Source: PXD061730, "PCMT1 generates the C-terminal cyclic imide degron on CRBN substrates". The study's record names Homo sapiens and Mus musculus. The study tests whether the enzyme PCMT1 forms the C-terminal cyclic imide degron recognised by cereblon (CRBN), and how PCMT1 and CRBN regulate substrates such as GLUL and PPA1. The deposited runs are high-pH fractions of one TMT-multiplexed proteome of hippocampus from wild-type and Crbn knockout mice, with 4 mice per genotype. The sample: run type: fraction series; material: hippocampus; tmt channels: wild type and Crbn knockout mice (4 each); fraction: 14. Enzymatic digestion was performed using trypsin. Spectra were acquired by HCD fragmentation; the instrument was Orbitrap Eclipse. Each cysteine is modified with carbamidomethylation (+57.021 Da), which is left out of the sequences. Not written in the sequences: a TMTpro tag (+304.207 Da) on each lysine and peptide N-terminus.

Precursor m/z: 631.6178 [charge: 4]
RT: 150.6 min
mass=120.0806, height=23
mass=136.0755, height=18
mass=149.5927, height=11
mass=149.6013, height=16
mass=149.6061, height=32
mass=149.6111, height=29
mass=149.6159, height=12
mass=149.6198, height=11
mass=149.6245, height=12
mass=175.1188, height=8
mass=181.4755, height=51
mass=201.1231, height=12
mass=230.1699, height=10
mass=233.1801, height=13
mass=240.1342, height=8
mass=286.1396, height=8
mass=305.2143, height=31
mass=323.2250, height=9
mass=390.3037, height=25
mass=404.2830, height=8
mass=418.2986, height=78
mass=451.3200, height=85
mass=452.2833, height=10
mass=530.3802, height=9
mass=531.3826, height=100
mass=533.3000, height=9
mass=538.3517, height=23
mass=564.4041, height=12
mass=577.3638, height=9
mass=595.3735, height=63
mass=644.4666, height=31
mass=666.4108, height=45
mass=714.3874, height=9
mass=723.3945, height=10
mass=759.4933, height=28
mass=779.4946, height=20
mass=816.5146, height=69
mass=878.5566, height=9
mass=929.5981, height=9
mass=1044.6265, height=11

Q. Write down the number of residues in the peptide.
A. 19 residues long.

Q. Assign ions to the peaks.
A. 201.1231 internal-TV; 286.1396 internal-LDG; 305.2143 tag ion; 390.3037 a1; 418.2986 b1; 451.3200 y1; 531.3826 b2; 538.3517 y2; 577.3638 y3-H2O; 595.3735 y3; 644.4666 b3; 666.4108 y4; 759.4933 b4; 779.4946 y5; 816.5146 b5; 878.5566 y6; 929.5981 b6; 1044.6265 b7

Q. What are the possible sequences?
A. IILDGLDADNTVTVIAGSK, probability 0.99

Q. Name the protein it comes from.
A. Myosin-binding protein C, slow-type (Mybpc1, A0A571BEN1, Mus musculus), residues 511 to 529.

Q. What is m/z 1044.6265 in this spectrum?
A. The ion at m/z 1044.6265 is b7, corresponding to the first 7 residues (IILDGLD), charge 1+.